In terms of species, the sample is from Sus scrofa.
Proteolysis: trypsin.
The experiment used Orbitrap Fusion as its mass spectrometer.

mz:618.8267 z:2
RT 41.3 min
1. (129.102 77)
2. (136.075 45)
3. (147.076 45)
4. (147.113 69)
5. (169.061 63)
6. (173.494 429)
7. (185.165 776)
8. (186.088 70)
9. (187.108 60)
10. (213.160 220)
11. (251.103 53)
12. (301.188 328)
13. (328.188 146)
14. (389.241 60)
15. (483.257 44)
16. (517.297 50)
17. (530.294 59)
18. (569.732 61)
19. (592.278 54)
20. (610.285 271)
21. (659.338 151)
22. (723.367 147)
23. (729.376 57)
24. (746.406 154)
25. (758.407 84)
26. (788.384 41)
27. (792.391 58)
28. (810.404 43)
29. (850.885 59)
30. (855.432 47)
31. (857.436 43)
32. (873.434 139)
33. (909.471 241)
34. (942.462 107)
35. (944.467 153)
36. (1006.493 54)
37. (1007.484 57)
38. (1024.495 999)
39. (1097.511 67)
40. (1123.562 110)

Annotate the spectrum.
y8 at 1024.495, a2 at 185.165, y7 at 909.471, b2 at 213.160, y6 at 746.406, b8-17 at 944.467, b3 at 328.188, y9 at 1123.562, y1-18 at 129.102, y1 at 147.113, y3 at 389.241, y6-17 at 729.376, y8-18 at 1006.493, y4 at 517.297, immonium Y at 136.075

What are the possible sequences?
1) LVDYQTQLEK (prob. 99%)

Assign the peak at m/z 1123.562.
m/z 1123.562 is assigned as y9, that is, the last 9 residues (VDYQTQLEK), charge 1+.

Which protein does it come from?
Utrophin (A0A4X1VQ13), residues 1099 to 1108 (shared; other genes: 26).

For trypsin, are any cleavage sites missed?
The peptide contains none.